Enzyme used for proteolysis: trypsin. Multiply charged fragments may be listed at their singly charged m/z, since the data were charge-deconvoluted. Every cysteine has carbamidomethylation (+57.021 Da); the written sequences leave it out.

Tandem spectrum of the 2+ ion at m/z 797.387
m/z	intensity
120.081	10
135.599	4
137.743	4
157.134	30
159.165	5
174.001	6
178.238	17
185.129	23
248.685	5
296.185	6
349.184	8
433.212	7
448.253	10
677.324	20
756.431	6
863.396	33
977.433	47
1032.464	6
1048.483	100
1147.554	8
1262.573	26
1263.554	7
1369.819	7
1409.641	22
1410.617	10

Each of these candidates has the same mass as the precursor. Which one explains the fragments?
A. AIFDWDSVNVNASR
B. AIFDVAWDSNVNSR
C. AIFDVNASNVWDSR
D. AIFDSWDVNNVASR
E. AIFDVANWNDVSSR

Best fit: E
Matching b and y ions: 5 for A, 6 for B, 6 for C, 5 for D and 10 for E.

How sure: secure
Assignments:
ion	m/z
imm F	120.08
a2	157.13
b2	185.13
y3	349.18
internal-FDVA	433.21
y4	448.25
y6	677.32
y7	863.40
y8	977.43
y9	1048.48
y10	1147.55
y11	1262.57
y12	1409.64